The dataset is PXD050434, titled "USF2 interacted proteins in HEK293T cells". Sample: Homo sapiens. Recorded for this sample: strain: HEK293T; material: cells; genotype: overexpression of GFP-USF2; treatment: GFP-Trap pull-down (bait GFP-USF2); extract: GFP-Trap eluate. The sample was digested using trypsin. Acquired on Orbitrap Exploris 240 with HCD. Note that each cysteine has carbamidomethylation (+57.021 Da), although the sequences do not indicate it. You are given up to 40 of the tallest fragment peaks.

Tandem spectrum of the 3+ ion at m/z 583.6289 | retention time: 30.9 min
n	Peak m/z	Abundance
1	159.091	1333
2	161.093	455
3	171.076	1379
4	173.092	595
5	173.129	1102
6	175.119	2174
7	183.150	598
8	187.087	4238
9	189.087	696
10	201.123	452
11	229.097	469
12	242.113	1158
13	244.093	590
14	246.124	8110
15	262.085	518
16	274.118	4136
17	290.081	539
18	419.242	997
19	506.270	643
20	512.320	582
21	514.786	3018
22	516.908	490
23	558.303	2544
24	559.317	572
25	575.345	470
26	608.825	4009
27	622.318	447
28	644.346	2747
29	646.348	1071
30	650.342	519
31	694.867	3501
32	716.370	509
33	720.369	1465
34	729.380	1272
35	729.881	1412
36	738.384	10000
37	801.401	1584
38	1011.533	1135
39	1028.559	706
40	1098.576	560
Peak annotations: 159.091: W immonium, 161.093: int(ST-CO), 171.076: int(ST-H2O), 173.092: int(TA), 175.119: y1, 189.087: int(ST), 244.093: int(GGE), 246.124: a2, 274.118: b2, 419.242: y3, 506.270: y9-NH3++, 514.786: y9++, 558.303: y10++, 575.345: y4, 608.825: y11++, 644.346: y12++, 694.867: y13++, 729.380: y14-H2O++, 729.881: y14-NH3++, 738.384: y14++, 801.401: y7-NH3, 1011.533: y9-NH3, 1028.559: y9, 1098.576: y10-NH3
Best candidate: SWSTATSPLGGERPFR
Estimated confidence: 99%
Molecular formula: C77H117N23O24; Matched intensity: 79%; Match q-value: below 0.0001; Protein match: LIM and calponin homology domains-containing protein 1 (LIMCH1, Q9UPQ0); Residues: 297-312; Protein's organism: Homo sapiens; Precursor neutral mass: 1747.865 Da; Residues whose order the peaks leave open: S1-W2, P8-E12, P14-F15